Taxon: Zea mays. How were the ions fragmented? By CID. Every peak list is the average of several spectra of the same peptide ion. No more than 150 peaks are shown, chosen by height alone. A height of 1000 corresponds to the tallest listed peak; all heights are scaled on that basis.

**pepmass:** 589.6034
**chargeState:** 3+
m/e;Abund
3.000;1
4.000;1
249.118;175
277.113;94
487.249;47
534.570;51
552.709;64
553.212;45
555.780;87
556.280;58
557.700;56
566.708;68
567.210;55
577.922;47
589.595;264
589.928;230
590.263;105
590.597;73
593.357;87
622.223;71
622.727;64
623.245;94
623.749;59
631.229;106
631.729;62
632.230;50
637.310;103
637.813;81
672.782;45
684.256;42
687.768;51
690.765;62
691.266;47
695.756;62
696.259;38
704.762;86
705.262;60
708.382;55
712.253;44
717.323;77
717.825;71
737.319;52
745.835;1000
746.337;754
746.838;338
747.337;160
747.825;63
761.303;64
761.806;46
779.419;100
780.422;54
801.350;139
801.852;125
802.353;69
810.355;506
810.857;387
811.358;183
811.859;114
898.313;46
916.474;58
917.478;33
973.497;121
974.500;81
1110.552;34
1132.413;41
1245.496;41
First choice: FEGC(cam)YHGHADSFLVK
Estimated confidence: 99%
Explained intensity: 87%; Backbone bonds with an ion: 13 of 14
Peak identities: y5+ = 593.357, y6+ = 708.382, y7+ = 779.419, y8+ = 916.474, y9+ = 973.497, y9++ = 487.249, y10+ = 1110.552, y10++ = 555.780, y11++ = 637.310, y12++ = 717.323, y13++ = 745.835, y14++ = 810.355, b2+ = 277.113, b11++ = 631.229, b12++ = 704.762, b13++ = 761.303, y13-NH3++ = 737.319, y14-H2O++ = 801.350, b11-H2O++ = 622.223, b12-H2O++ = 695.756, a2+ = 249.118, prec+++ = 589.595, y10++ isotope = 556.280, prec+++ isotope = 589.928, prec+++ 2nd isotope = 590.263, prec+++ 3rd isotope = 590.597, b11-H2O++ isotope = 622.727, b11++ isotope = 631.729, b11++ 2nd isotope = 632.230, y11++ isotope = 637.813, b12-H2O++ isotope = 696.259, b12++ isotope = 705.262, y12++ isotope = 717.825, y13++ isotope = 746.337, y13++ 2nd isotope = 746.838, y13++ 3rd isotope = 747.337, b13++ isotope = 761.806, y7+ isotope = 780.422, y14-H2O++ isotope = 801.852, y14-H2O++ 2nd isotope = 802.353, y14++ isotope = 810.857, y14++ 2nd isotope = 811.358, y14++ 3rd isotope = 811.859, y8+ isotope = 917.478, y9+ isotope = 974.500